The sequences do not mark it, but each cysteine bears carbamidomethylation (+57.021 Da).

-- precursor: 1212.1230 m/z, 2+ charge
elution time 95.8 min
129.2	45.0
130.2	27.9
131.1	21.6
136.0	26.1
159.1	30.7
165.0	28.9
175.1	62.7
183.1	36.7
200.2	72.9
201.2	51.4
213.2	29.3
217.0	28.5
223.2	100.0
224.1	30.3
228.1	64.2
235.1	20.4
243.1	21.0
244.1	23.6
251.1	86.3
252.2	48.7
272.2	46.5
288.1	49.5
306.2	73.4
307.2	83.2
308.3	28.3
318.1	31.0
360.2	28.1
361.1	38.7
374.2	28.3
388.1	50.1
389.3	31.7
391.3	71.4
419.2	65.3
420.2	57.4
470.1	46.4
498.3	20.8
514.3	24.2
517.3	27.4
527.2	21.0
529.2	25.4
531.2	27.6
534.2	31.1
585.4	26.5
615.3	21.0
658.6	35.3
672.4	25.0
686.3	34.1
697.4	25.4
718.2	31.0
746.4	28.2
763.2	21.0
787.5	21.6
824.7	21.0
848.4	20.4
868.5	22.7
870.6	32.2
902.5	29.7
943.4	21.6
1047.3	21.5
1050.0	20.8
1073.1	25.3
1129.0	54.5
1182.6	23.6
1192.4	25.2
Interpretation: APHLPFDATMTEELGQNALVIR [90%]
PTMs: none
Formula: C107H171N29O33S
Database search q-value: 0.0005
Source protein: Glucose-6-phosphate 1-dehydrogenase (zwf, I7G198)
Location: 384-405
Peak labels:
y(1)	175.1
y(2) or b(3)-H2O	288.1
b(3)	306.2
b(4)	419.2
b(5)-H2O	498.3
y(8)	870.6
b(11)	1182.6

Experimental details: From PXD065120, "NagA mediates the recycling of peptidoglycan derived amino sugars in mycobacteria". This sample is of Mycolicibacterium smegmatis origin. Peptides were generated by digestion with trypsin. MS/MS acquired on Orbitrap Fusion. The fragment scans are low resolution (about ±0.5 m/z).